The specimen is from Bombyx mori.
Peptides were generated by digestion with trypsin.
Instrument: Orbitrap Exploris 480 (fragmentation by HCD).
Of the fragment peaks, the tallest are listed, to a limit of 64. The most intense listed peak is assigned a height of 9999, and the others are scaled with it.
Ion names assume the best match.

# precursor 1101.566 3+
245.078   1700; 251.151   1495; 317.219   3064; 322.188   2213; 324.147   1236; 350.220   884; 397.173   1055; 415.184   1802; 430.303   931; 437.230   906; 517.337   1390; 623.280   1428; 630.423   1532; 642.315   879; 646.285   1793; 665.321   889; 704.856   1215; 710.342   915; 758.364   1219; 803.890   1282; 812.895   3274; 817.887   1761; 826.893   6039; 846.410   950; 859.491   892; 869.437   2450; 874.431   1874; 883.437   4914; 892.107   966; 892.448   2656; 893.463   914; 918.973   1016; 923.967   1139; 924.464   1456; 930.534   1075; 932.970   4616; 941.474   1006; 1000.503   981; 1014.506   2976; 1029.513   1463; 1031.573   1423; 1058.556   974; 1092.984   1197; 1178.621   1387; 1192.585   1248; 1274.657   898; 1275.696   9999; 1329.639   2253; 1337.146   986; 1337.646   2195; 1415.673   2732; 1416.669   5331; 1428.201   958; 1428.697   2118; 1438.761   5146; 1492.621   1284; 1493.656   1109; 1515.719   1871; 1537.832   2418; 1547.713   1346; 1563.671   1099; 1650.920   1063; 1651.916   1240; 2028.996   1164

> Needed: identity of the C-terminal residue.
K, that is, lysine.

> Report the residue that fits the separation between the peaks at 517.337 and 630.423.
Spacing 113.086 -> leucine or isoleucine (L/I), residue mass 113.084.

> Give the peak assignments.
[(245.078, "b2+"), (251.151, "int(LH)"), (317.219, "y3+"), (324.147, "int(HW)"), (350.220, "int(HLV)"), (397.173, "b4-H2O+"), (415.184, "b4+"), (430.303, "y4+"), (437.230, "int(WHL)"), (517.337, "y5+"), (630.423, "y6+"), (642.315, "b6+"), (646.285, "int(PFTAND)"), (665.321, "b11++"), (758.364, "b12++"), (817.887, "b13-H2O++"), (826.893, "b13++"), (859.491, "y8+"), (883.437, "b14++"), (892.448, "b8+"), (923.967, "b15-H2O++"), (924.464, "b15-NH3++"), (930.534, "y9+"), (932.970, "b15++"), (1014.506, "b16++"), (1029.513, "b9+"), (1031.573, "y10+"), (1058.556, "y27+++"), (1192.585, "b10+"), (1274.657, "y21++"), (1275.696, "y12+"), (1329.639, "b11+"), (1337.146, "b22++"), (1337.646, "b22++ isotope"), (1428.201, "b24-H2O++"), (1428.697, "b24-NH3++"), (1438.761, "y13+"), (1515.719, "b12+"), (1537.832, "y14+"), (1650.920, "y15+"), (1651.916, "y15+ isotope")]

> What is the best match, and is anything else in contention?
EDIGINLHHYHWHLVYPFTANDLSIVAK
ID confidence: high